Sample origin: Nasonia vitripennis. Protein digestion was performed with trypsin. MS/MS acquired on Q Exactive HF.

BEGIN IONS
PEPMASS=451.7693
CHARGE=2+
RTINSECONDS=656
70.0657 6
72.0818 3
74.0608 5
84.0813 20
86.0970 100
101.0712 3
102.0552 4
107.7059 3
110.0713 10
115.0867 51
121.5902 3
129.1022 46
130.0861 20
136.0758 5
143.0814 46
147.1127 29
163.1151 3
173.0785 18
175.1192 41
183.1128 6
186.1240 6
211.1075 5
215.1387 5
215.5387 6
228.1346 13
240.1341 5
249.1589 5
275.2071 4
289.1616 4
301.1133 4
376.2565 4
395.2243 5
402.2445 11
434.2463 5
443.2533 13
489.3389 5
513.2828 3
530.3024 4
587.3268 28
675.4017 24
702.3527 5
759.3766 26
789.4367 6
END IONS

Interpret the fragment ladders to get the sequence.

The precursor at m/z 451.7693, charge 2+, has a neutral mass of 901.524 Da.

y-ion ladder, read starting at the C-terminus, from H2O plus a proton (19.018):
y1 147.1127: +128.0949 = K
y2 275.2071: +128.0944 = K
y3 376.2565: +101.0494 = T
y4 489.3389: +113.0824 = L/I
y? 675.4017: +186.0628 = a mass that would fit W, or A + D, or E + G
y? 789.4367: +114.0350 = N
Mass difference, last y ion to MH+: 113.09 = L/I

So far the sequence reads LN[186.0628]LTKK, with masses in place of the unread parts. Any L could be I.

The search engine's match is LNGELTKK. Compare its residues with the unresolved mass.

Gap 186.0628 -> GE (186.064)
Its calculated mass is 901.523 Da, and the precursor gives 901.524.

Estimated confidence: confident, 99%
Peak assignments: T immonium (74.0608), K-17 immonium (84.0813), L/I immonium (86.0970), E immonium (102.0552), y1-18 (129.1022), y1-17 (130.0861), y1 (147.1127), b2-17 (211.1075), b2 (228.1346), y2 (275.2071), int NGE (301.1133), y3 (376.2565), y7(2+) (395.2243), precursor-17(2+) (443.2533), y4 (489.3389), y6 (675.4017), y7 (789.4367)